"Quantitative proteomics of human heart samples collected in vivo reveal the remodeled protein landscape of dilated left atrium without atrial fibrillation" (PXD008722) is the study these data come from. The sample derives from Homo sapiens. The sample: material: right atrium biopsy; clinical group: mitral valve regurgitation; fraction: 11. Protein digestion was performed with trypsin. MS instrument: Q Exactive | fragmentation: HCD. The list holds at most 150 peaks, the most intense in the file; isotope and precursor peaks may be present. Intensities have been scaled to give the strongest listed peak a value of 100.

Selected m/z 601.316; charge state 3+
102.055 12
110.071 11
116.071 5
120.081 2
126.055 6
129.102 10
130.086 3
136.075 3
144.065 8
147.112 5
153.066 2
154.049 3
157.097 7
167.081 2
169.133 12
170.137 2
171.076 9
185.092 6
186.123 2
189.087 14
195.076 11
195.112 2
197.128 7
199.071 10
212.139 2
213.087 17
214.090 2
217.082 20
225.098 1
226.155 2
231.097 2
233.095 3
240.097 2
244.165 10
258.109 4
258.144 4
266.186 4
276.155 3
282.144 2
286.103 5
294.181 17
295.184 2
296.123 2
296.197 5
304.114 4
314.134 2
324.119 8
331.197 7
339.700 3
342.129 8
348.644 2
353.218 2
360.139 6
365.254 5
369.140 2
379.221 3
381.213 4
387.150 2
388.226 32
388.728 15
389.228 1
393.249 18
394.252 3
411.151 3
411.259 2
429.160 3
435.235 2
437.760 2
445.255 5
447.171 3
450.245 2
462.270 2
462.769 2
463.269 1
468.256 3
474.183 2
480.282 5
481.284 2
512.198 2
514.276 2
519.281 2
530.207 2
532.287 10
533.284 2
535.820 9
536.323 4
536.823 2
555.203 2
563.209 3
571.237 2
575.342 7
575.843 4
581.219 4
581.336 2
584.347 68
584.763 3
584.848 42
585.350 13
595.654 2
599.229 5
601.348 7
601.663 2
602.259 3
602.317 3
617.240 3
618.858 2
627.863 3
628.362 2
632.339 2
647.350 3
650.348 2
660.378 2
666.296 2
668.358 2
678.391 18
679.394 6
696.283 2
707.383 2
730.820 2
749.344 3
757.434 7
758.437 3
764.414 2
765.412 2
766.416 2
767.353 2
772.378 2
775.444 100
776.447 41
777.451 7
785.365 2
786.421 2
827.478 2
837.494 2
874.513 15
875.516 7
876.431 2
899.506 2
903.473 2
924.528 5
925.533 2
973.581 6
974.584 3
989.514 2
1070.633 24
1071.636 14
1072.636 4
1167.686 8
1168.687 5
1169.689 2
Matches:
1. [Acetyl]-TSESTSPPVVPPLHSPK | almost certain
Mods: acetylation on the N-terminus; Theoretical neutral mass: 1800.9258 Da; Explained intensity: 81%; Bonds covered: 16 of 16; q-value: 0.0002; From protein: Cold shock domain-containing protein C2 (CSDC2, Q9Y534); Protein positions: 2-18; Residues the ladder does not order: none
Matched peaks:
* 775.44 = y7+
* 584.35 = y11++
* 584.85 = y11++ isotope
* 776.45 = y7+ isotope
* 388.23 = y7++
* 1070.63 = y10+
* 217.08 = int(SE)
* 678.39 = y6+
* 393.25 = int(PPVV)
* 213.09 = b2-H2O+
* 294.18 = int(PPV)
* 874.51 = y8+
* 388.73 = y7++ isotope
* 1071.64 = y10+ isotope
* 189.09 = int(ST)
* 585.35 = y11++ 2nd isotope
* 169.13 = int(PV-CO)
* 102.06 = E immonium
* 110.07 = H immonium
* 532.29 = int(PPLHS)
* 244.17 = y2+
* 129.10 = y1-H2O+
* 199.07 = int(SE-H2O)
* 171.08 = int(ST-H2O)
* 535.82 = y10++
* 1167.69 = y11+
* 342.13 = b3-H2O+
* 144.07 = b1+
* 331.20 = y3+
* 757.43 = y7-H2O+
* 197.13 = int(PV)
* 575.34 = y11-H2O++
* 875.52 = y8+ isotope
* 777.45 = y7+ 2nd isotope
* 157.10 = y3-H2O++
* 185.09 = int(SP)
* 973.58 = y9+
* 679.39 = y6+ isotope
* 360.14 = b3+
* 286.10 = int(SES-H2O)
* 116.07 = a1+
* 147.11 = y1+
* 1168.69 = y11+ isotope
* 445.26 = int(PPLH)
* 296.20 = int(PVV)
* 1072.64 = y10+ 2nd isotope
* 381.21 = int(SPPV)
* 304.11 = int(SES)
* 575.84 = y11-H2O++ isotope
* 536.32 = y10++ isotope
* 468.26 = y4+
* 974.58 = y9+ isotope
* 429.16 = b4-H2O+
* 379.22 = y7-H2O++
* 339.70 = y6++
* 394.25 = int(PPVV) isotope
* 758.44 = y7-H2O+ isotope
* 627.86 = y12++
* 447.17 = b4+
* 617.24 = b6-H2O+
* 130.09 = y1-NH3+
* 226.16 = y2-H2O+
* 437.76 = y8++
* 167.08 = int(SP-H2O)
* 581.34 = y5+
* 282.14 = int(SPP)
* 660.38 = y6-H2O+
* 231.10 = b2+
* 435.24 = int(PLHS)
* 295.18 = int(PPV) isotope
* 214.09 = b2-H2O+ isotope
* 618.86 = y12-H2O++
* 195.11 = int(PP)
* 170.14 = int(PV-CO) isotope
* 786.42 = y15++
* 1169.69 = y11+ 2nd isotope
* 450.25 = y4-H2O+
* 530.21 = b5-H2O+
* 628.36 = y12++ isotope
* 536.82 = y10++ 2nd isotope
* 389.23 = y7++ 2nd isotope
* 225.10 = int(HS)